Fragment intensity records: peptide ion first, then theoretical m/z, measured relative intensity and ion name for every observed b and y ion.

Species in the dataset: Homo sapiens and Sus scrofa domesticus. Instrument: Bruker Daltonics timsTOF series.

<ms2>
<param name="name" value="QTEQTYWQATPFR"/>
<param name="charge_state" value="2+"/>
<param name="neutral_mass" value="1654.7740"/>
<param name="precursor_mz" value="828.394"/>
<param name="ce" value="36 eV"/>
<x>419.240 520.288 588.262 591.325 719.383 905.463 1068.526 1136.501 1169.574 1237.548 1297.632</x>
<I>45 100 14 15 56 32 28 24 6 13 34</I>
<ion>"y3" "y4" "b5" "y5" "y6" "y7" "y8" "b9" "y9" "b10" "y10"</ion>
</ms2>

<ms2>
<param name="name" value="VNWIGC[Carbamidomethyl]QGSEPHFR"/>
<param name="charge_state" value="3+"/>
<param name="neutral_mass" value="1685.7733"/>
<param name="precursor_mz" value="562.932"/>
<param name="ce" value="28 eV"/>
<x>214.119 400.198 415.201 479.230 556.299 559.246 570.303 587.757 644.299 683.304 685.342 730.334 737.338 772.374 829.395 957.454 1174.506 1287.590</x>
<I>46 47 47 78 54 19 18 51 42 33 25 54 100 38 24 35 48 26</I>
<ion>"b2" "b3" "y7++" "y8++" "y4" "y9++" "b5" "y10++" "y11++" "b12++" "y5" "b6" "y12++" "y6" "y7" "y8" "y10" "y11"</ion>
</ms2>

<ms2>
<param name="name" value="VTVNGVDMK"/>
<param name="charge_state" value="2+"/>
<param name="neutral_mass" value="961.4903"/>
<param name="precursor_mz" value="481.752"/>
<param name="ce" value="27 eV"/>
<x>278.153 393.180 492.249 549.270 570.325 663.313 762.381 863.429</x>
<I>14 26 10 25 11 100 41 25</I>
<ion>"y2" "y3" "y4" "y5" "b6" "y6" "y7" "y8"</ion>
</ms2>

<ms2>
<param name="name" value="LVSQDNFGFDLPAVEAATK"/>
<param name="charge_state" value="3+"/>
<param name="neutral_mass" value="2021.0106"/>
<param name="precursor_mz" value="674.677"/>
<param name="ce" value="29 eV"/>
<x>393.721 519.277 543.277 618.346 657.320 689.383 786.436 804.389 899.520 1014.547 1123.505</x>
<I>44 32 27 22 27 35 100 25 21 28 26</I>
<ion>"y8++" "y5" "b5" "y6" "b6" "y7" "y8" "b7" "y9" "y10" "b10"</ion>
</ms2>

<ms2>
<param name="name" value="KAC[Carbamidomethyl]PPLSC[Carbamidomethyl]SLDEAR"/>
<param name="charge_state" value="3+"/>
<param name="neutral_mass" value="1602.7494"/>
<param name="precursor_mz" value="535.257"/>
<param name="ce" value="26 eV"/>
<x>345.674 360.170 375.199 377.699 425.690 457.223 490.226 501.231 554.276 603.310 622.801 667.360 690.342 754.392 850.372 937.404 1001.454</x>
<I>98 84 85 84 94 56 87 99 42 66 81 98 100 87 22 58 13</I>
<ion>"y6++" "b3" "y3" "b7++" "y7++" "b4" "y4" "b9++" "b5" "y5" "y11++" "b6" "y6" "b7" "y7" "y8" "b9"</ion>
</ms2>

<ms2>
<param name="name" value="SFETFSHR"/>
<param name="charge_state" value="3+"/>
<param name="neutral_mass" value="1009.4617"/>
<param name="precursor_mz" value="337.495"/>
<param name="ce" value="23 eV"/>
<x>312.178 364.150 399.210 465.198 546.278 647.326 776.369</x>
<I>27 43 100 9 68 97 23</I>
<ion>"y2" "b3" "y3" "b4" "y4" "y5" "y6"</ion>
</ms2>

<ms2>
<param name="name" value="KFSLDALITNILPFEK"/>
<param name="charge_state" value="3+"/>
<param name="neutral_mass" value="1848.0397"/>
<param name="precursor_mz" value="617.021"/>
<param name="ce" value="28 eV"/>
<x>276.155 388.221 423.224 481.271 520.277 537.813 552.308 591.314 608.850 633.361 662.351 746.445 775.435 860.488 888.519 961.535 1074.619 1103.609</x>
<I>49 100 54 51 67 33 73 8 68 49 58 44 60 78 36 30 27 8</I>
<ion>"y2" "b7++" "y3" "y8++" "y4" "y9++" "b10++" "b5" "b11++" "y5" "b6" "y6" "b7" "y7" "b8" "y8" "y9" "b10"</ion>
</ms2>

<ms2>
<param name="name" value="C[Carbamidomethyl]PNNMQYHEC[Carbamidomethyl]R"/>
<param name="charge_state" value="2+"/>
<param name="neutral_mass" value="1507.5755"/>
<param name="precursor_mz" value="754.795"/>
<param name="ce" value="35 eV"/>
<x>335.150 372.134 464.192 486.177 601.251 617.217 764.314 1023.414 1251.499 1334.471</x>
<I>100 46 22 56 20 58 32 38 27 32</I>
<ion>"y2" "b3" "y3" "b4" "y4" "b5" "y5" "y7" "y9" "b10"</ion>
</ms2>